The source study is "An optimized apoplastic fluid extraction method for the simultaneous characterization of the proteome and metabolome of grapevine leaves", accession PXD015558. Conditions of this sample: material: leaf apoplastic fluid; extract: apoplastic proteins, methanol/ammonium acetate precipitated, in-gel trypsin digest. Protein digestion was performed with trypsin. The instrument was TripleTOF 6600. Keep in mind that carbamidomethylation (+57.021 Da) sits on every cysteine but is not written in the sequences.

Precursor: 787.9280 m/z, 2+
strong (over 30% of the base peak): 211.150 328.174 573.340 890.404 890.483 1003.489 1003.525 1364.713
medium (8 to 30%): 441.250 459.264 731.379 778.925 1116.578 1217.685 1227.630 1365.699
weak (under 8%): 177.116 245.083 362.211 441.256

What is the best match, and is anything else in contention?
LPFTLLSDDGNKVR 99%

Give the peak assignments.
  573.340 y5
  890.404 y8
  1003.525 y9
  1116.578 y10
  1217.685 y11
  1364.713 y12
  731.379 y13++
  211.150 b2
  459.264 b4
  441.250 b4-H2O
  778.925 parent-H2O++
  362.211 FTL internal
  1365.699 y12 isotope